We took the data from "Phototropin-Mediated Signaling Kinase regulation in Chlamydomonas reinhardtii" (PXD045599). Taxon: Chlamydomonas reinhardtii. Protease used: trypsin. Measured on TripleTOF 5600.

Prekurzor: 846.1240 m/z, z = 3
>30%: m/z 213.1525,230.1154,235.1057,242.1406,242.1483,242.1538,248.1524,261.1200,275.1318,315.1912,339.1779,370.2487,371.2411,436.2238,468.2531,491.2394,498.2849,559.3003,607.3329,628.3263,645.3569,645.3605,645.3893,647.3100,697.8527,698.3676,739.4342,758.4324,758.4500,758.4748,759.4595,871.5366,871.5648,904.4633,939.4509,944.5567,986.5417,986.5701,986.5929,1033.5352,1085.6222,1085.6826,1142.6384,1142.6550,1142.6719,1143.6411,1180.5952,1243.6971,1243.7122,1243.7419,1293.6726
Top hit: IQVEHPVTEM[+15.9949]ITGVDLIQEQIK
Chance of being right: 0.90
Runners-up: none in contention
Calculated monoisotopic mass: 2535.3254 Da
Precursor error: +9.7 ppm
Bond coverage: 9 of 21
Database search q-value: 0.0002
Source protein: Biotin carboxylase (CHLRE_08g359350v5, A0A2K3DGE7)
Position in protein: 334-355
Neutral mass: 2535.350 Da
Order taken from the database: I1-Q2, V3-E9, M10-I11, Q18-K22
Fragment annotation: 645.3569 y5, 758.4324 y6, 871.5366 y7, 986.5417 y8, 1085.6222 y9, 1142.6384 y10, 1243.6971 y11, 242.1483 b2, 1033.5352 b9, 1293.6726 b11, 697.8527 b12^2+, 628.3263 y5-NH3, 1143.6411 y10 M+1